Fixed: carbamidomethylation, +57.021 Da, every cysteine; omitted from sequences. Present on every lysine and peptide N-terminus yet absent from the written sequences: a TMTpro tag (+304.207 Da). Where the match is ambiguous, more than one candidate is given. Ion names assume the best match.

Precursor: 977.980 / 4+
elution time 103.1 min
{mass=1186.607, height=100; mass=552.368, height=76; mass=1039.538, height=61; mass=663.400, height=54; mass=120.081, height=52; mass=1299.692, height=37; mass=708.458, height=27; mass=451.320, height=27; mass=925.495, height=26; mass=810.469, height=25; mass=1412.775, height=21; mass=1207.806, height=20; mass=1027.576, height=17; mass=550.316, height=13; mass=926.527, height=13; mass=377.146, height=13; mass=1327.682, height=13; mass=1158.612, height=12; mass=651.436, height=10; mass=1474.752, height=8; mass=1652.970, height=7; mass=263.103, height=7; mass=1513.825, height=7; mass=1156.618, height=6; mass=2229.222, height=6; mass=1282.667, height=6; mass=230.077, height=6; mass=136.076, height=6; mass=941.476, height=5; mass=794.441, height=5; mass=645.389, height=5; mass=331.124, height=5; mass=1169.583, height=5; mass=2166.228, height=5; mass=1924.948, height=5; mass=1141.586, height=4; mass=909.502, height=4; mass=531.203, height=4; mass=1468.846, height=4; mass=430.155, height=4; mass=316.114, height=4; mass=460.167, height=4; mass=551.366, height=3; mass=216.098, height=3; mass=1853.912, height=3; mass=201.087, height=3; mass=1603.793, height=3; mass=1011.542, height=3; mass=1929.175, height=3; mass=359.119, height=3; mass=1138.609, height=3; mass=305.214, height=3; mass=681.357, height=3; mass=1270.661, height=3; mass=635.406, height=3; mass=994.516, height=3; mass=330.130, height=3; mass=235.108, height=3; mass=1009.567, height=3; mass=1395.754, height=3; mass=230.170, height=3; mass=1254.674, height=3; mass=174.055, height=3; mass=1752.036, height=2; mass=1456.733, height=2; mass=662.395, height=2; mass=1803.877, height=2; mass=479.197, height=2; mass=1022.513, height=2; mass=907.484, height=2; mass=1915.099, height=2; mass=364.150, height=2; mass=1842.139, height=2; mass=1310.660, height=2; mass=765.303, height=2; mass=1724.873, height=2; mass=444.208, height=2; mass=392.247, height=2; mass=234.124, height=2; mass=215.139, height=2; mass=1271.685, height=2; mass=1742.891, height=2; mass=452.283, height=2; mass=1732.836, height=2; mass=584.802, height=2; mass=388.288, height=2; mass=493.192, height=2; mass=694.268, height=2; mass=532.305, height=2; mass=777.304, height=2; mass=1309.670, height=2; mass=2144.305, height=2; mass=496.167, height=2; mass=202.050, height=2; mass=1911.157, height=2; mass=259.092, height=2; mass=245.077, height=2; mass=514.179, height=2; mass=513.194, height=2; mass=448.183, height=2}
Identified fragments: [(451.320, "y1"), (552.368, "y2"), (651.436, "y3"), (708.458, "y4"), (926.527, "y5"), (1027.576, "y6"), (1156.618, "y7"), (1270.661, "y8"), (1327.682, "y9"), (1474.752, "y10"), (1603.793, "y11"), (1732.836, "y12"), (1803.877, "y13"), (392.247, "b1"), (550.316, "b3"), (663.400, "b4"), (810.469, "b5"), (925.495, "b6"), (1039.538, "b7"), (1186.607, "b8"), (1299.692, "b9"), (1412.775, "b10"), (1513.825, "b11"), (1742.891, "b13"), (909.502, "y5-NH3"), (1009.567, "y6-H2O"), (1138.609, "y7-H2O"), (1309.670, "y9-H2O"), (1310.660, "y9-NH3"), (1456.733, "y10-H2O"), (532.305, "b3-H2O"), (645.389, "b4-H2O"), (907.484, "b6-H2O"), (1022.513, "b7-NH3"), (1169.583, "b8-NH3"), (1282.667, "b9-NH3"), (1395.754, "b10-NH3"), (1724.873, "b13-H2O"), (1853.912, "b14-H2O"), (1924.948, "b15-H2O"), (635.406, "a4"), (1011.542, "a7"), (1158.612, "a8"), (201.087, "internal EA"), (215.139, "internal TI"), (216.098, "internal TN"), (230.077, "internal DN"), (235.108, "internal AY"), (245.077, "internal DE"), (259.092, "internal EE"), (263.103, "internal FD"), (316.114, "internal DEA"), (330.130, "internal AEE"), (331.124, "internal TND"), (359.119, "internal NDE"), (364.150, "internal EAY"), (377.146, "internal FDN"), (430.155, "internal NDEA"), (444.208, "internal ITND"), (448.183, "internal EFGN"), (460.167, "internal TNDE"), (493.192, "internal YAEE"), (120.081, "F immonium"), (136.076, "Y immonium"), (305.214, "intact tag")]
Assignment: SGTIFDNFLITNDEAYAEEFGNETW[+31.9898]GVTK (confidence 90%)
PTMs: dioxidation on W25
Chemical formula: C163[13C]14H260N36[15N]4O59
Share of listed intensity explained: 86%
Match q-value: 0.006
Protein match: Calreticulin (Calr, P18418)
Protein positions: 323-351
Species: Rattus norvegicus

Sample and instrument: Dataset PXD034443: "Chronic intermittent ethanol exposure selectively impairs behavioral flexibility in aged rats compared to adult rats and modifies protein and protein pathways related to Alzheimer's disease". The sample derives from Rattus norvegicus. The sample: material: hippocampus; time: aged (70 weeks old at start); tmt mix: ethanol gavage and water gavage rats; fraction: 3. Digestion was done with trypsin. Instrument | Q Exactive HF.